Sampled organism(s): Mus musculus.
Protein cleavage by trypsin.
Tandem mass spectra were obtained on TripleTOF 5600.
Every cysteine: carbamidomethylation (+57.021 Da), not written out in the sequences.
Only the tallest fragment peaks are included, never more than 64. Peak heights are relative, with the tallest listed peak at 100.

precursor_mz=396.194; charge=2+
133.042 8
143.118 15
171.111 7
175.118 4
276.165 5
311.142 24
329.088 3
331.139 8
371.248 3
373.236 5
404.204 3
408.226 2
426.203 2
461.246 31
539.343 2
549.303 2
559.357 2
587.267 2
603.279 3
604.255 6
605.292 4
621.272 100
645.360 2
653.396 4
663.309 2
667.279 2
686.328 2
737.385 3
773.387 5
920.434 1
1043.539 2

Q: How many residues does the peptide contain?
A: 7 residues long.

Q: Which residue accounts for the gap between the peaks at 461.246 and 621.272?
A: A gap of 160.026 fits cysteine (C) with carbamidomethylation, residue mass 160.031.

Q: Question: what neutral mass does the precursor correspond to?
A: A neutral mass of 790.373 Da follows from (m/z − 1.00728) × 2.

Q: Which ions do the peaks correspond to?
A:
133.042 → C(cam) immonium
143.118 → a2
171.111 → b2
175.118 → y1
276.165 → y2
311.142 → y5(2+)
331.139 → b3
461.246 → y4
604.255 → y5-NH3
621.272 → y5

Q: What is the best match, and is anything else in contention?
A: GICGQTR [98%]